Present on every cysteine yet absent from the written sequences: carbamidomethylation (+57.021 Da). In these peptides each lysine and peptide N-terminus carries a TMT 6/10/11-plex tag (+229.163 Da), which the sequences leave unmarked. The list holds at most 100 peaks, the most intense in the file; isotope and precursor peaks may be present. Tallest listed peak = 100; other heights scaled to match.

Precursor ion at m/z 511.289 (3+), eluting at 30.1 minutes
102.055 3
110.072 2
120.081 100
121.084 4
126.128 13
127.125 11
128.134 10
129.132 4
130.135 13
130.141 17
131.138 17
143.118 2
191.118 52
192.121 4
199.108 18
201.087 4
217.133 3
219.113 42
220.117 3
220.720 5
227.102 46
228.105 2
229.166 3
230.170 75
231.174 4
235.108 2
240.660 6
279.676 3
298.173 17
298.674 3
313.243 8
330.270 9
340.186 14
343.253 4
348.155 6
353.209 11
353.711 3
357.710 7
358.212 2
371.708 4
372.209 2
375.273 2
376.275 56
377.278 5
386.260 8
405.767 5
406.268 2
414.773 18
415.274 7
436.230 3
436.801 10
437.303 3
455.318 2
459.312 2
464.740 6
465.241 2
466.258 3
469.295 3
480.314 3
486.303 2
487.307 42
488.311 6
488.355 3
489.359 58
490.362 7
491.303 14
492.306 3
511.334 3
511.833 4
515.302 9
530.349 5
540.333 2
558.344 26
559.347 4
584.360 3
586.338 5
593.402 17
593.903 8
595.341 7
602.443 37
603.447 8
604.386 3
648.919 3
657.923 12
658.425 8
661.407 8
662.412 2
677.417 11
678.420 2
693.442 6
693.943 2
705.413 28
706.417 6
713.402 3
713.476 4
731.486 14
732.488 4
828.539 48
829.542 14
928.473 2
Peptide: IHDFEGIDK
Confidence: 0.99
Not ruled out: none found
Modifications: only the fixed ones | Intensity explained: 37% | Backbone bonds with an ion: 8 of 8 | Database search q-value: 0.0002 | Species: Oceanidesulfovibrio marinus | Measured neutral mass: 1530.845 Da | Residues whose order the peaks leave open: none
Annotated peaks:
102.055,immonium E
110.072,immonium H
120.081,immonium F
121.084,immonium F 13C
126.128,reporter
127.125,reporter
128.134,reporter
129.132,reporter
130.135,reporter
130.141,reporter
131.138,reporter
230.170,whole tag
231.174,whole tag 13C
240.660,b2++
298.173,b3++
298.674,b3++ 13C
343.253,b1+
371.708,b4++
372.209,b4++ 13C
376.275,y1+
377.278,y1+ 13C
436.230,b5++
464.740,b6++
465.241,b6++ 13C
480.314,b2+
491.303,y2+
492.306,y2+ 13C
595.341,b3+
604.386,y3+
661.407,y4+
662.412,y4+ 13C
928.473,b6+

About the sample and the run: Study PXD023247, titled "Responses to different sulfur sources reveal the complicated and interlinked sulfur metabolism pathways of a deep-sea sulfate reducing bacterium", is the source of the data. Sampled organism(s): Oceanidesulfovibrio marinus. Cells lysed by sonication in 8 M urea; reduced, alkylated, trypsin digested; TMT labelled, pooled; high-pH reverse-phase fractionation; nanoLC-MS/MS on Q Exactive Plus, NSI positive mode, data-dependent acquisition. Experimental condition: run type: fraction series; strain: CS1; material: cells. Protein digestion was performed with trypsin. Instrument used: Q Exactive Plus. Fragmentation used: HCD.